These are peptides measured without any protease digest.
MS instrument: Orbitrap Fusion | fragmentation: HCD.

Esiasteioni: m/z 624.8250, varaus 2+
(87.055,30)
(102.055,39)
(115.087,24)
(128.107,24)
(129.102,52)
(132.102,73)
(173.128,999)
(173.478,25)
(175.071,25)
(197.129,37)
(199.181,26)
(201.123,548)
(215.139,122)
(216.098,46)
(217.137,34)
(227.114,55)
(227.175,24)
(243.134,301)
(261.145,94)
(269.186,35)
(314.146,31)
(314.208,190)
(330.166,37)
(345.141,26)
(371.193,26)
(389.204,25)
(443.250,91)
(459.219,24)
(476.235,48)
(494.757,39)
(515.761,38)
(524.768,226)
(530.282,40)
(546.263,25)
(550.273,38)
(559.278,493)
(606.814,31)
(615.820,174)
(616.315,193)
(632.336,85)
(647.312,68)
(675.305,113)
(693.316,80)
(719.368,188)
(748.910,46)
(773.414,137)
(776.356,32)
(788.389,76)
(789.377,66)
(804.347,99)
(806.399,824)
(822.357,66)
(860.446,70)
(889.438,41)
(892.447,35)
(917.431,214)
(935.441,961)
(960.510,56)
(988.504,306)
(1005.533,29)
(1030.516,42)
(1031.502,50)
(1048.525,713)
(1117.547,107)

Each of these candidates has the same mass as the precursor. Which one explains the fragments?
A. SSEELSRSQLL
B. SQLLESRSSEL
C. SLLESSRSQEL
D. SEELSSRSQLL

Answer: C
Matched b and y ions stand at 5 for A, 7 for B, 20 for C and 4 for D.

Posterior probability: 99%
Fragment annotation: 102.055: immonium E | 132.102: y1 | 173.128: a2 | 175.071: int SS | 199.181: int LL-28 | 201.123: b2 | 216.098: int SQ | 227.175: int LL | 243.134: y2-18 | 261.145: y2 | 314.208: b3 | 330.166: int LES | 345.141: int SQE | 371.193: y3-18 | 389.204: y3 | 443.250: b4 | 459.219: y8-18(2+) | 476.235: y4 | 494.757: b9(2+) | 515.761: y9-18(2+) | 524.768: y9(2+) | 530.282: b5 | 550.273: b10-18(2+) | 559.278: b10(2+) | 615.820: precursor-18(2+) | 616.315: precursor-17(2+) | 632.336: y5 | 719.368: y6 | 773.414: b7 | 788.389: y7-18 | 789.377: y7-17 | 806.399: y7 | 860.446: b8 | 917.431: y8-18 | 935.441: y8 | 960.510: a9 | 988.504: b9 | 1030.516: y9-18 | 1031.502: y9-17 | 1048.525: y9 | 1117.547: b10